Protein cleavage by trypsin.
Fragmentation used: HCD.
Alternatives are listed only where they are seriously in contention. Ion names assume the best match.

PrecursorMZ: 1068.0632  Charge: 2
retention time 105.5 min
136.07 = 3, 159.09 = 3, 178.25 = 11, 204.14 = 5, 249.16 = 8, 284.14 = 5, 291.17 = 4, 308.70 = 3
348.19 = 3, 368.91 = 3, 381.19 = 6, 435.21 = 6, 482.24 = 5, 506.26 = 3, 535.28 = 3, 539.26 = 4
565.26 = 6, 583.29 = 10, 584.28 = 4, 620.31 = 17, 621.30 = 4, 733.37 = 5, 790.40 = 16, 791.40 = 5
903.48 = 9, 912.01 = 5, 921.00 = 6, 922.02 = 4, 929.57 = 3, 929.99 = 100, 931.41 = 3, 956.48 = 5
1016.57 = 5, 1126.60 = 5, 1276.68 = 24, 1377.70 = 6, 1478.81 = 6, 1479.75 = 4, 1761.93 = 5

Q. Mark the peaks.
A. [(929.99, "y(19)++"), (1276.68, "y(14)"), (620.31, "y(8)"), (790.40, "y(10)"), (903.48, "y(11)"), (249.16, "a(2)"), (1478.81, "y(16)"), (921.00, "y(19)-H2O++"), (435.21, "y(5)"), (204.14, "y(2)"), (956.48, "b(8)"), (482.24, "int PPWT"), (1016.57, "y(12)"), (1761.93, "y(18)"), (291.17, "y(3)"), (159.09, "immonium W"), (348.19, "y(4)"), (506.26, "y(6)"), (136.07, "immonium Y")]

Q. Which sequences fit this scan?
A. {"YIPPWTTPYIIGIGGASGSGK": 0.99}

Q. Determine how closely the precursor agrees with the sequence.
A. Calc. m/z 1068.0622, error +0.9 ppm.

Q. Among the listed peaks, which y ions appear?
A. y2, y3, y4, y5, y6, y8, y10, y11, y12, y14, y16, y18 and y19.

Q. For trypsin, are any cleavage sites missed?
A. No site was missed.

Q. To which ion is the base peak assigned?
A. Identity of m/z 929.99: y(19)++ - the last 19 residues (PPWTTPYIIGIGGASGSGK), charge 2+.